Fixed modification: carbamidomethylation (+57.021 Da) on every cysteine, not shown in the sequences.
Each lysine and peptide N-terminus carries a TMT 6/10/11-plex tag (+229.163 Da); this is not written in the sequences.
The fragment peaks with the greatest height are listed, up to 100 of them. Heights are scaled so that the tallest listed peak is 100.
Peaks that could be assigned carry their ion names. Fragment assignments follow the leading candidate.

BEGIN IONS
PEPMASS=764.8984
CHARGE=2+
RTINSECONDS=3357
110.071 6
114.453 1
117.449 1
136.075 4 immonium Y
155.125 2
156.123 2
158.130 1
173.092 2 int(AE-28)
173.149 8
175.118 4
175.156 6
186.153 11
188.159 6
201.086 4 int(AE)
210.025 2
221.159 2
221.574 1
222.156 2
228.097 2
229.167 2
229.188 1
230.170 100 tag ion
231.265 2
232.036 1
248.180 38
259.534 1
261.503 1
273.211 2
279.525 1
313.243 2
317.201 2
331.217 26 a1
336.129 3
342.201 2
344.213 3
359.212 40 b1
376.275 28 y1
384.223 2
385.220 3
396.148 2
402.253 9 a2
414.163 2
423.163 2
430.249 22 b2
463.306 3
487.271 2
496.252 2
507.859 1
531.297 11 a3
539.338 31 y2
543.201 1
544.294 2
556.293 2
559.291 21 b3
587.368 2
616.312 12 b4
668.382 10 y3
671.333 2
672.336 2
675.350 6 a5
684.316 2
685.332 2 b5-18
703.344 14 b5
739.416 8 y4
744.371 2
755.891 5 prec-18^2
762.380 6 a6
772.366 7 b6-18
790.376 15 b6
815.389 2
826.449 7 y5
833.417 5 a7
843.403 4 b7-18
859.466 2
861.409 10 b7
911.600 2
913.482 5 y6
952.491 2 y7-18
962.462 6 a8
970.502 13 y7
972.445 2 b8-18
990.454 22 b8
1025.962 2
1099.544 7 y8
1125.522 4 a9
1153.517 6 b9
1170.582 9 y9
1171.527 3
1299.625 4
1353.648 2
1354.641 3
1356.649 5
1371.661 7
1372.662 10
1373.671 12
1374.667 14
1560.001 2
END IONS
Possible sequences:
1) EAEGSSAEYK [0.99]
PTMs: only the fixed ones | Calculated monoisotopic mass: 1527.7822 Da | Matched intensity: 68% | Bond coverage: 9 of 9 | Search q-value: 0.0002 | Protein: Nuclear autoantigenic sperm protein (NASP, P49321) | Taxon: Homo sapiens | Measured neutral mass: 1527.782 Da | Stretches of unproven order: none

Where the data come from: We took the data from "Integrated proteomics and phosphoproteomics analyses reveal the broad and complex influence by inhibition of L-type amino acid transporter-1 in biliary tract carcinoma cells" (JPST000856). Origin (species): Homo sapiens. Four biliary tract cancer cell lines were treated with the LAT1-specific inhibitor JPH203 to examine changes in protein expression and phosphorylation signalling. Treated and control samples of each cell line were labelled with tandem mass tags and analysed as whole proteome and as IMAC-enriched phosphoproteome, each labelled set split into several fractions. Experimental condition: strain: KKU-055; material: biliary tract cancer cells; extract: whole proteome. Digestion: trypsin. The data come from Q Exactive.